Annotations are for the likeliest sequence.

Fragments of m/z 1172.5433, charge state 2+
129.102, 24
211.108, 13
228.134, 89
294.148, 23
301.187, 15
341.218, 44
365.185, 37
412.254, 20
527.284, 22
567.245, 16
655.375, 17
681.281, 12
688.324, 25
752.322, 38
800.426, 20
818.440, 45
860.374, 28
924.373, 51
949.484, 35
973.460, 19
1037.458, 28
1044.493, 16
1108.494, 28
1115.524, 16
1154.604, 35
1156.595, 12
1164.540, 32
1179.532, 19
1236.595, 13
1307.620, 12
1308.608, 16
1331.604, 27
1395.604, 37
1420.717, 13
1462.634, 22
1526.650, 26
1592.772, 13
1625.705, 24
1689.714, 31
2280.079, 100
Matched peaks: 294.15 (y2 +M[Oxidation]K), 365.19 (y3 +A), 567.25 (y5 +SD), 681.28 (y6 +N), 752.32 (y7 +A), 924.37 (y9 +GD), 1037.46 (y10 +L), 1108.49 (y11 +A), 1179.53 (y12 +A), 1395.60 (y14 +SE), 1526.65 (y15 +M), 1689.71 (y16 +Y), 228.13 (b2 +VQ), 341.22 (b3 +L), 412.25 (b4 +A), 527.28 (b5 +D), 655.38 (b6 +K), 818.44 (b7 +Y), 949.48 (b8 +M), 1236.60 (b11 +SEA), 1307.62 (b12 +A), 1420.72 (b13 +L), 1592.77 (b15 +GD), 129.10 (y1-H2O), 301.19 (y3-CH4SO), 688.32 (y7-CH4SO), 860.37 (y9-CH4SO), 973.46 (y10-CH4SO), 1044.49 (y11-CH4SO), 1331.60 (y14-CH4SO), 1625.71 (y16-CH4SO), 211.11 (b2-NH3), 800.43 (b7-H2O)
Ranking:
- VQLADKYMSEAALGDANSDAM[Oxidation]K - 99%
Modifications: oxidation on M21
Molecular formula: C97H158N26O37S2
Theoretical neutral mass: 2343.0723 Da
Error: -0.1 ppm
Intensity explained: 79%
Cleavages seen: 16 of 21
Species: Brachypodium distachyon

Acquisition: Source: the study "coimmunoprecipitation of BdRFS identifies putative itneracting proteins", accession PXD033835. The sample analysed here came from Brachypodium distachyon. Sample conditions: material: leaf; health: healthy; extract: co-immunoprecipitation eluate, in-gel trypsin digest. Enzyme used for proteolysis: trypsin. MS used: Q Exactive HF. Fragment peaks have been charge-reduced to 1+ wherever their charge could be determined.